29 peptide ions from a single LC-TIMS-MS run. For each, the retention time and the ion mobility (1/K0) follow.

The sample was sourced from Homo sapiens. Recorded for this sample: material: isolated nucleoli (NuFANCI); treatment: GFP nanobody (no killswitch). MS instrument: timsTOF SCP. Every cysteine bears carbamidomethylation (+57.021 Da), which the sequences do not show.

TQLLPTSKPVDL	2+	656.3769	39.4	0.970
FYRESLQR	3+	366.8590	15.6	0.697
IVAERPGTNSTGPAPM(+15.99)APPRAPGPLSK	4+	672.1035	24.6	0.973
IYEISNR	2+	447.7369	18.0	0.782
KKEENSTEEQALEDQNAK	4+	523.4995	12.7	0.811
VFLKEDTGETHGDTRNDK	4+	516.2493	13.8	0.803
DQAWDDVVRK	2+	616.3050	25.1	0.907
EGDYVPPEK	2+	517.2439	15.0	0.821
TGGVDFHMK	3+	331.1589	20.5	0.667
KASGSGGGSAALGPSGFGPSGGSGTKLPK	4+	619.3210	25.9	0.951
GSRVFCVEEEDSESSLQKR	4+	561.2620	23.6	0.823
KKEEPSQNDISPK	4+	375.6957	11.3	0.705
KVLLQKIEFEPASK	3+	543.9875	31.0	0.829
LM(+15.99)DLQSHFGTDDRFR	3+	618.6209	27.8	0.869
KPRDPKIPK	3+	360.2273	10.9	0.680
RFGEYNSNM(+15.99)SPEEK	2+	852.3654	19.1	1.060
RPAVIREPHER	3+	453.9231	11.3	0.766
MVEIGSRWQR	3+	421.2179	24.8	0.759
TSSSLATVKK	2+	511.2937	11.6	0.819
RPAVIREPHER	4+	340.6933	11.3	0.681
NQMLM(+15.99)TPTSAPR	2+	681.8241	22.6	0.940
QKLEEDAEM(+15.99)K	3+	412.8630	11.2	0.721
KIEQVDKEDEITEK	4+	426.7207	15.1	0.743
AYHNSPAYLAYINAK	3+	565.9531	32.7	0.857
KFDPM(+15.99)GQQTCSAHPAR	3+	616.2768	12.1	0.828
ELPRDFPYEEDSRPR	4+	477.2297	26.9	0.771
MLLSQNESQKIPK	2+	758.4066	24.3	1.114
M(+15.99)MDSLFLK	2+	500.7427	36.9	0.826
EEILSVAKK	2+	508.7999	19.3	0.831